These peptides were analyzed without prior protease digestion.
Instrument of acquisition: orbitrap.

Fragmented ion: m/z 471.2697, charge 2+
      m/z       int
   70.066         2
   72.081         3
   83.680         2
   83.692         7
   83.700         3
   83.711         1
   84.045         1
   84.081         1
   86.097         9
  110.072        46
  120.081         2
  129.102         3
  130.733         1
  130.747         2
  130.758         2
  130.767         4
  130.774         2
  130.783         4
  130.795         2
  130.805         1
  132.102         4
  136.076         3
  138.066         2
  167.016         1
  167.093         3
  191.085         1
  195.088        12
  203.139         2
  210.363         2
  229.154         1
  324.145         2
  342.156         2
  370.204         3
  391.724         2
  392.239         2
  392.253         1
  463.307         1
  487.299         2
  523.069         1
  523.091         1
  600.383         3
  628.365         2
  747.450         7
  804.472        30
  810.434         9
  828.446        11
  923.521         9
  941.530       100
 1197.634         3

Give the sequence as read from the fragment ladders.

The precursor ion at m/z 471.2697 carries charge 2+, so its neutral mass is 940.525 Da.

Series: y; read from: C-terminus; start: water plus a proton (19.018):
y1 132.102: +113.084 = L/I
y2 203.139: +71.037 = A
y4 487.299: +284.160 = a mass that would fit Q + R
y5 600.383: +113.084 = L/I
y6 747.450: +147.067 = F
y7 804.472: +57.022 = G
Step from the last y ion to MH+: 137.06 = H

The b series goes from the N-terminus, and its starting value is a proton (1.007):
b2 195.088: +194.081 = a mass that would fit G + H
b3 342.156: +147.068 = F
b ion 810.434: +468.278 = an open gap
The gap from the last b ion to the whole peptide (MH+, less water) is 113.09, which corresponds to L/I

Result: HGFL<gap 284.160>AL, incomplete where a mass is shown. Any L could be I.

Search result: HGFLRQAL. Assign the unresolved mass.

The gap of 284.160 is RQ, calculated 284.160.
Total: 940.524 Da calculated, 940.525 Da from the precursor.

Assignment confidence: 0.99
Assigned peaks: precursor at 941.53 | imm H at 110.07 | y7 at 804.47 | b2 at 195.09 | b7 at 810.43 | imm L/I at 86.10 | y6 at 747.45 | y1 at 132.10 | y5 at 600.38 | a2 at 167.09 | b6^2 at 370.20 | b3-18 at 324.15 | imm F at 120.08 | y2 at 203.14 | y4 at 487.30 | b3 at 342.16 | imm Q-17 at 84.05